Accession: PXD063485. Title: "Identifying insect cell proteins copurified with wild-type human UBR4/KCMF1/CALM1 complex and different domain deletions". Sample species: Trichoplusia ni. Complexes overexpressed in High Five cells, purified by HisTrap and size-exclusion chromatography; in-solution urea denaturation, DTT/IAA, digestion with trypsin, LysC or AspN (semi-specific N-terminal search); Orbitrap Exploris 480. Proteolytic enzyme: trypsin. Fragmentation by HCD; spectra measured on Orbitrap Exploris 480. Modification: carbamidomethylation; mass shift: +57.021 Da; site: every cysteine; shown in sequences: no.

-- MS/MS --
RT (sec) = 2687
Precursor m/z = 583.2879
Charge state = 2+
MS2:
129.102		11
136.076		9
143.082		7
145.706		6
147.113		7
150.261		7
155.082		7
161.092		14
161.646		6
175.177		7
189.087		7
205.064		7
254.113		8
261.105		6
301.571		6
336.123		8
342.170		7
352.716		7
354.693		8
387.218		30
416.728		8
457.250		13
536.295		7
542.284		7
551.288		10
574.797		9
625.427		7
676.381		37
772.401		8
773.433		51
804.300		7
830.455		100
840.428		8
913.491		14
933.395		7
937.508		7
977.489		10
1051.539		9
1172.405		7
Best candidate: STM[+15.9949]GPPQRLY - 0.90
Mods: oxidation on M3; Calculated monoisotopic mass: 1164.5597 Da; Error: +1.3 ppm; Share of listed intensity explained: 61%; Bond coverage: 4 of 9; Neutral mass: 1164.561 Da; Order not fixed by the main ion series: S1-T2, P6-Y10
Fragment ions: immonium Y (136.08), internal-GP (155.08), a2+ (161.09), b2+ (189.09), internal-M[+15.9949]G (205.06), b3+ (336.12), y6++ (387.22), precursor-CH4SO++ (551.29), y5+ (676.38), y6+ (773.43), y7+ (830.46), y8-CH4SO+ (913.49), y8+ (977.49)